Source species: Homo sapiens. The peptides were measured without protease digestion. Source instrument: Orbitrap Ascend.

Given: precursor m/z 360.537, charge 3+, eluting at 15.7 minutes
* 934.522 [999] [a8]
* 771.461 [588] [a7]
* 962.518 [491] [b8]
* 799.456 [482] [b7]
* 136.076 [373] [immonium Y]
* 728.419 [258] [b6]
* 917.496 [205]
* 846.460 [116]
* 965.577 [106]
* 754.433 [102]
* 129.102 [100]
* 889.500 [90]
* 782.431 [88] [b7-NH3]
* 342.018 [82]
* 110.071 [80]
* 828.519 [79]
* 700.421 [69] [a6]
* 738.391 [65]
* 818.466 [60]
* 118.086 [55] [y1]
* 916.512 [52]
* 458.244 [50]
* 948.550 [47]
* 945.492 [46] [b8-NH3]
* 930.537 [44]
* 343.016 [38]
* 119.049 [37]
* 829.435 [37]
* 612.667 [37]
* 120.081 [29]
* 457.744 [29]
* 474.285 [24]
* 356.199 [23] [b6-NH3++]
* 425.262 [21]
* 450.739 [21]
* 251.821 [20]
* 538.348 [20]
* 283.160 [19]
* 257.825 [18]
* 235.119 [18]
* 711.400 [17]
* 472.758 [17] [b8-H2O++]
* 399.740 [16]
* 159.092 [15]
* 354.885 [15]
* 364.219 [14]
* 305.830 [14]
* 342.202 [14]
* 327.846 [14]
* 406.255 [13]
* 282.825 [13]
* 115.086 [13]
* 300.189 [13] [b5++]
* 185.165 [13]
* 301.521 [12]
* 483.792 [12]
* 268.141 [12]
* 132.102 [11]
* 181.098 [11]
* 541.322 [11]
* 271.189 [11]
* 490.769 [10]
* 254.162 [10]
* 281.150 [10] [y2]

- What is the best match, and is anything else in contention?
  #1 RRKTGEAYV (confident)

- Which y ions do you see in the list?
  y1 and y2.

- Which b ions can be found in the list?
  b5, b6, b7 and b8.

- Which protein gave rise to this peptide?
  G-rich sequence factor 1 (GRSF1, Q12849), residues 287 to 295.